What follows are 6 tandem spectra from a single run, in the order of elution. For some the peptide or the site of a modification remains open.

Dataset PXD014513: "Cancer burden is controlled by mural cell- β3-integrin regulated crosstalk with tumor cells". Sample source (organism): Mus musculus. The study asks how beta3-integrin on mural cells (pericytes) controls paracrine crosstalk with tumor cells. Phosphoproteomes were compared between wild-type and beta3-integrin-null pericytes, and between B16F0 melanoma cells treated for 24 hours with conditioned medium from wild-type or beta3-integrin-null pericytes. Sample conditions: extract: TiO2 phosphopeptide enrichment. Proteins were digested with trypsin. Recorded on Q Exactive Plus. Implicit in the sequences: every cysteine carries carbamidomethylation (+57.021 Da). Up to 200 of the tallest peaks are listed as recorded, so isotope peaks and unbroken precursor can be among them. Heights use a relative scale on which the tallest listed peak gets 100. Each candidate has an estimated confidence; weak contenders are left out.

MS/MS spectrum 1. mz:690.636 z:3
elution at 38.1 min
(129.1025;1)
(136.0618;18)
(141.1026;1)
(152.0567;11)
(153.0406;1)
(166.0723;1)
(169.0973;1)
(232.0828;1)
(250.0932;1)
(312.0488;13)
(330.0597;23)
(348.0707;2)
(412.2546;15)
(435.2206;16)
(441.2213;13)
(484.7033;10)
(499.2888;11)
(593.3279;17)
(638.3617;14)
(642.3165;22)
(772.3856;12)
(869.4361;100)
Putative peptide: RSS(+79.97)QPS(+79.97)PTTVPASDSPPAK (prob. 0.35) or RS(+79.97)SQPS(+79.97)PTTVPASDSPPAK (prob. 0.35)
Too few site-determining ions to place the modification firmly.
Measured neutral mass: 2068.886 Da
Assigned peaks (first sequence): 869.4361 y9, 435.2206 y9++, 412.2546 y4, 441.2213 b4-H3PO4, 772.3856 y8, 499.2888 y5, 169.0973 int. PA, 141.1026 int. PA-CO, 129.1025 y1-H2O

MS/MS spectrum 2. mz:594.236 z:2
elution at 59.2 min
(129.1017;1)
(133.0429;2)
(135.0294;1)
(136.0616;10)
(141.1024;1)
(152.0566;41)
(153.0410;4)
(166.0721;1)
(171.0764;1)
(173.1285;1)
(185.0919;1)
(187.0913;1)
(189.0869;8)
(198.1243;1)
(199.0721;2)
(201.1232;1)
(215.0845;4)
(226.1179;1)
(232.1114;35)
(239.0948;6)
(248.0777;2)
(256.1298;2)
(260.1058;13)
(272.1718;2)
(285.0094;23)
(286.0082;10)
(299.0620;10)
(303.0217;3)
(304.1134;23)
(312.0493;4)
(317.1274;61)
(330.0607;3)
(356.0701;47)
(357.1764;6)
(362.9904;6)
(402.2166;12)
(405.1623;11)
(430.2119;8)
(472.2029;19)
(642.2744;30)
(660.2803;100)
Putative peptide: CVGLPS(+79.97)ATDTS (prob. 0.35) or CVGLPSATDTS(+79.97) (prob. 0.25) or CVGLPSATDT(+79.97)S (prob. 0.15) or CVGLPSAT(+79.97)DTS (prob. 0.10)
Too few site-determining ions to place the modification firmly.
Protein match: Thioredoxin-related transmembrane protein 1 (Tmx1, Q8VBT0) | Measured neutral mass: 1186.457 Da
Assigned peaks (first sequence): 660.2803 y7-H3PO4, 317.1274 b3, 232.1114 a2, 304.1134 y3-H2O, 260.1058 b2, 402.2166 a4, 405.1623 y4-H2O, 430.2119 b4, 189.0869 y2-H2O, 133.0429 a1

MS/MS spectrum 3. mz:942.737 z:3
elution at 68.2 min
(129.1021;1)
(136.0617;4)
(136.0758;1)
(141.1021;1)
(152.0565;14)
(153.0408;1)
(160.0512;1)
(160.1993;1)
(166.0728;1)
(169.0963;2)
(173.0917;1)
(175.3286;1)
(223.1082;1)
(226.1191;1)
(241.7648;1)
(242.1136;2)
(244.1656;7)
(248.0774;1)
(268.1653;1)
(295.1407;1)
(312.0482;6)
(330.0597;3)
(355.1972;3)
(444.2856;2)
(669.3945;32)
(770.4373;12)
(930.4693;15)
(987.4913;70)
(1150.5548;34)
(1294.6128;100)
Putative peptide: TASISSS(+79.97)PSEGT(+79.97)PAVGSYGCTPQSLPK (prob. 0.20) or TASISS(+79.97)S(+79.97)PSEGTPAVGSYGCTPQSLPK (prob. 0.05) or TAS(+79.97)ISSS(+79.97)PSEGTPAVGSYGCTPQSLPK (prob. 0.05) or TASISSS(+79.97)PS(+79.97)EGTPAVGSYGCTPQSLPK (prob. 0.05)
Too few site-determining ions to place the modification firmly.
Measured neutral mass: 2825.189 Da
Assigned peaks (first sequence): 1294.6128 y12, 987.4913 y9, 1150.5548 y10, 669.3945 y6, 930.4693 y8, 770.4373 y7, 244.1656 y2, 355.1972 b4-H2O, 444.2856 y4, 242.1136 b3-H2O, 169.0963 int. PA, 136.0758 Y immonium, 226.1191 int. PQ, 268.1653 int. PAV, 129.1021 y1-H2O, 173.0917 b2, 141.1021 int. PA-CO

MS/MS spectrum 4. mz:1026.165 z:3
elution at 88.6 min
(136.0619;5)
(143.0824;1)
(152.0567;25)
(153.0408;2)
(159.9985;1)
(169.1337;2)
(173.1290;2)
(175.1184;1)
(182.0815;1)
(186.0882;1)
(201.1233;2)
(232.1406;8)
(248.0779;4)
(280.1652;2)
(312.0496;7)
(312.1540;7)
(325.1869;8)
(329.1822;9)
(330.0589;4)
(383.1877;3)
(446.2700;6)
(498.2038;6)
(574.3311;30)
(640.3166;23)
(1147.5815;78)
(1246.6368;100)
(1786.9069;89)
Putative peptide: TVQPVPMGPDGLPVDASAVS(+79.97)NNYIQTLGR (prob. 0.90)
Bonds covered: 6 of 28 | Measured neutral mass: 3075.473 Da
Assigned peaks: 1786.9069 y17-H3PO4, 1147.5815 y10-H3PO4, 574.3311 y5, 329.1822 b3, 325.1869 int. VQP, 232.1406 y2, 312.1540 b3-NH3, 446.2700 y4, 498.2038 int. PMGPD, 173.1290 a2, 201.1233 b2, 175.1184 y1

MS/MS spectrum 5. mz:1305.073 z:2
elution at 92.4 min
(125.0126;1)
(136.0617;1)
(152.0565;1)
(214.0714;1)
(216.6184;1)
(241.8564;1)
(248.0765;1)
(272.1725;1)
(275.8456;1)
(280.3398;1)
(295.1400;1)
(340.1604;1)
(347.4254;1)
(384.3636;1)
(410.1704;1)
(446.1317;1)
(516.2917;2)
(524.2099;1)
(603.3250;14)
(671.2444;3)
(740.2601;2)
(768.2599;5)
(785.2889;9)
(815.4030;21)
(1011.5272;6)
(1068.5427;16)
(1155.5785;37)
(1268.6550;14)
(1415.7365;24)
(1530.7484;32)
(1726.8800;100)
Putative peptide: TCDS(+79.97)PQNPVDFISGPVPDSPFPR (prob. 0.85) or T(+79.97)CDSPQNPVDFISGPVPDSPFPR (prob. 0.15)
Too few site-determining ions to place the modification firmly.
Bonds covered: 11 of 22 | Protein match: Ubiquitin carboxyl-terminal hydrolase 10 (Usp10, P52479) | Measured neutral mass: 2608.131 Da
Assigned peaks (first sequence): 1726.8800 y16, 1155.5785 y11, 1530.7484 y14, 1415.7365 y13, 815.4030 y7, 1068.5427 y10, 1268.6550 y12, 603.3250 y5, 785.2889 b7-H3PO4, 1011.5272 y9, 671.2444 b6-H3PO4, 516.2917 y4, 446.1317 b4-H3PO4, 272.1725 y2, 340.1604 int. PQN

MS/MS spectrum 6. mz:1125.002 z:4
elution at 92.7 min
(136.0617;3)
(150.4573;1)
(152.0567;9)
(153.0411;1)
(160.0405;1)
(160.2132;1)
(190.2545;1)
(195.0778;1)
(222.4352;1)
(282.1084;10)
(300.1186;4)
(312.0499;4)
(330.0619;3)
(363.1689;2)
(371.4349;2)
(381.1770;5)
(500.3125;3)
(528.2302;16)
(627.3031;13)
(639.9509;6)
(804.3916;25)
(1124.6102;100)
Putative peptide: DPSVEVTQDLIDESEEERFEEMPETS(+79.97)HLIDLPACELSK (prob. 0.20) or DPSVEVTQDLIDES(+79.97)EEERFEEMPETSHLIDLPACELSK (prob. 0.20) or DPSVEVTQDLIDESEEERFEEMPET(+79.97)SHLIDLPACELSK (prob. 0.10) or DPSVEVT(+79.97)QDLIDESEEERFEEMPETSHLIDLPACELSK (prob. 0.05)
Too few site-determining ions to place the modification firmly.
Measured neutral mass: 4495.979 Da
Assigned peaks (first sequence): 804.3916 y7, 528.2302 b5, 627.3031 b6, 282.1084 b3-H2O, 381.1770 b4-H2O, 300.1186 b3, 195.0778 b2-H2O